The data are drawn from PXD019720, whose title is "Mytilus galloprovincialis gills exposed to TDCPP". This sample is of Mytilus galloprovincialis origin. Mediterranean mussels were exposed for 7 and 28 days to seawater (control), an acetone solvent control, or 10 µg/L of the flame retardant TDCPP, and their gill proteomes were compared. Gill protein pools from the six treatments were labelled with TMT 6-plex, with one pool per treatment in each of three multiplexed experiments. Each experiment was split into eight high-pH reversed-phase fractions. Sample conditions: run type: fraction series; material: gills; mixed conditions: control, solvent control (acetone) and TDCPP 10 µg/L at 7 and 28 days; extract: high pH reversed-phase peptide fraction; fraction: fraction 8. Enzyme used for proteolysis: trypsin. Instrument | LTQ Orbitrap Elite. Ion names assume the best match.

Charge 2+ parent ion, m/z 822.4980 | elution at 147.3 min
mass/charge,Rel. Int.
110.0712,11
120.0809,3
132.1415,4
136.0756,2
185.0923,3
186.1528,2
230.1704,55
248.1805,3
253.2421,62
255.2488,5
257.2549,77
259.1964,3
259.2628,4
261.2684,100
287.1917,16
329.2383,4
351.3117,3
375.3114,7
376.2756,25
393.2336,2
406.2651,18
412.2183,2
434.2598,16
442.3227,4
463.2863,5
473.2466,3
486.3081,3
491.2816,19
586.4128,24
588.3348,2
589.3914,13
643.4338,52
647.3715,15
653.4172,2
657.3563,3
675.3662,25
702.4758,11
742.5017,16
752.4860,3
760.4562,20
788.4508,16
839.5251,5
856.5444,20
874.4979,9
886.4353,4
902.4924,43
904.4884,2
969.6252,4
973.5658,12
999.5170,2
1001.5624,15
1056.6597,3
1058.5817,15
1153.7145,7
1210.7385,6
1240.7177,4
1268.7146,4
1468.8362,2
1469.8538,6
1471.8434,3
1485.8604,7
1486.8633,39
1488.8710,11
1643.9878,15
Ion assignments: y(1) (376.2756); y(3) (586.4128); y(4) (643.4338); y(5) (742.5017); y(6) (856.5444); y(7) (969.6252); y(8) (1056.6597); y(9) (1153.7145); y(10) (1210.7385); b(1) (287.1917); b(2) (434.2598); b(3) (491.2816); b(4) (588.3348); b(5) (675.3662); b(6) (788.4508); b(7) (902.4924); b(8) (1001.5624); b(9) (1058.5817); b(11) (1268.7146); y(6)-17 (839.5251); b(5)-18 (657.3563); a(1) (259.1964); a(2) (406.2651); a(3) (463.2863); a(5) (647.3715); a(6) (760.4562); a(7) (874.4979); a(8) (973.5658); a(11) (1240.7177); precursor (1643.9878); internal-PS (185.0923); internal-PSIN (412.2183); F immonium (120.0809); intact tag (230.1704)
Proposed sequence: [TMT6plex]-GFGPSINVGPLK[TMT6plex], very strong
Modifications: a TMT 6/10/11-plex tag on the N-terminus and a TMT 6/10/11-plex tag on K12 | Molecular formula: C71[13C]8H128N16[15N]2O19 | Calculated mass: 1642.9812 Da | Bond coverage: 10 of 11 | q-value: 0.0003 | Measured neutral mass: 1642.981 Da | Order not fixed by the main ion series: P10-L11